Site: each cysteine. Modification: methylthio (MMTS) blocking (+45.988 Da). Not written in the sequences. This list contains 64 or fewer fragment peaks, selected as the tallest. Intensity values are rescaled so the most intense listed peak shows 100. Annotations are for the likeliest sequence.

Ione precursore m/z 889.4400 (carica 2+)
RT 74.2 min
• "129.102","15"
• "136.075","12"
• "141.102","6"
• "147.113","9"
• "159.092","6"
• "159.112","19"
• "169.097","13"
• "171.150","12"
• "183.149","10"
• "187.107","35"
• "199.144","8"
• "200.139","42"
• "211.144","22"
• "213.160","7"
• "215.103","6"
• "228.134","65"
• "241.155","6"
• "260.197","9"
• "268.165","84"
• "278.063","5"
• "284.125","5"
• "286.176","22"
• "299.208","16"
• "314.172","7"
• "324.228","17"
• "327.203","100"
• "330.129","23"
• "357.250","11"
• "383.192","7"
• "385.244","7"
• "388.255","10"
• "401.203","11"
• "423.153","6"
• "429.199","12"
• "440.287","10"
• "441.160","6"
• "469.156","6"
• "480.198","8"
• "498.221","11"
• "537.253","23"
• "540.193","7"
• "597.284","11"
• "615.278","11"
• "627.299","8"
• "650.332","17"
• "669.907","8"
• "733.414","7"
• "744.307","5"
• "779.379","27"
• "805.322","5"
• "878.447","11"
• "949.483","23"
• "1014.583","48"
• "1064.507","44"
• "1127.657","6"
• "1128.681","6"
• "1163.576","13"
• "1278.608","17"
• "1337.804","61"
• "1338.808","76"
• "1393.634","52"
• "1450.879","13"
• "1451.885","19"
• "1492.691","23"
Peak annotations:
y1	147.113
y2	260.197
y4	388.255
y5	537.253
y6	650.332
y7	779.379
y8	878.447
y9	949.483
y10	1064.507
y11	1163.576
y12	1278.608
y13	1393.634
y14	1492.691
b2	187.107
b3	286.176
b4	385.244
y1-H2O	129.102
b2-H2O	169.097
b3-H2O	268.165
b6-H2O	597.284
a2	159.112
a4	357.250
internal CGA	278.063
internal VVD	314.172
internal VDD	330.129
internal SVVD	401.203
internal VVDD	429.199
Peptide: VSVVDDVDAVEICGALK, 99%
Mods: only the fixed ones
Monoisotopic mass: 1776.8638 Da
Explained intensity: 45%
Bond coverage: 14 of 16
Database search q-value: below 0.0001
Neutral mass: 1776.865 Da
Likely interfering peptide: NLVLPLIPALTEDLKK, charge 2, m/z 889.05; its peaks: b2 228.134, b3 327.203, b4 440.287, y9 1014.583, y12 1337.804, y13 1450.879

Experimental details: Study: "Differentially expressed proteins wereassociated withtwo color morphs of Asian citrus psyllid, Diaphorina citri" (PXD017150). The origin of the sample is Diaphorina citri. The study compares protein profiles of blue and non-blue (gray and yellow) color morphs of the Asian citrus psyllid, which differ in flight capacity and in how efficiently they transmit the Huanglongbing-associated bacterium. It also asks how infection with that bacterium changes the abundance of immunity-related proteins in each morph. Proteins were cut into peptides with trypsin. The peptides were measured on Q Exactive.